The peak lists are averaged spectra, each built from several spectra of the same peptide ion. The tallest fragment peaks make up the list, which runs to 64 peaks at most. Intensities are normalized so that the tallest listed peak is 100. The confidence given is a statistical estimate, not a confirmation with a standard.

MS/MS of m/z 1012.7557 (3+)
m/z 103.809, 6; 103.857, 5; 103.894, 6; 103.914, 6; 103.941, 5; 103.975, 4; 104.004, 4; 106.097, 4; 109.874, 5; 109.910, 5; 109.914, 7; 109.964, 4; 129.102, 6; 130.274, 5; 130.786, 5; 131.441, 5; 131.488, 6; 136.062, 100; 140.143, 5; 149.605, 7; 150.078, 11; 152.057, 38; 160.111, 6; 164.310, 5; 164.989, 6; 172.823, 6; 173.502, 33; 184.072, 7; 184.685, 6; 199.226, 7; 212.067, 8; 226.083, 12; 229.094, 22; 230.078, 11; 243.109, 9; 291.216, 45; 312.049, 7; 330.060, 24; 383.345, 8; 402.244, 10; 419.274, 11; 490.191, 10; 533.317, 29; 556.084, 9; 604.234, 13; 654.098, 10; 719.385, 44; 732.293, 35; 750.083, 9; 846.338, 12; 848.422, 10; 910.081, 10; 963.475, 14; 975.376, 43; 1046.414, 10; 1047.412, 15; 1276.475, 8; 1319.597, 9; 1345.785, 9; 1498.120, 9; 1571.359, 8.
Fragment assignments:
ion	m/z
y1	291.216
y5	719.385
b7	975.376
b5	732.293
y3	533.317
b4	604.234
b6	846.338
y2	419.274
y2-NH3	402.244
b8	1046.414
y6	848.422
b3	490.191
y10	1319.597
Peptide candidates:
* (itraq4)-DDDNQNEADNQNEADNQNEGENQK(itraq4) | 99%
Monoisotopic mass: 3035.2452 Da | Explained intensity: 35% | Backbone bonds with an ion: 12 of 23

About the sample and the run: Material from Plasmodium falciparum was analysed. Fragment ions were generated by HCD.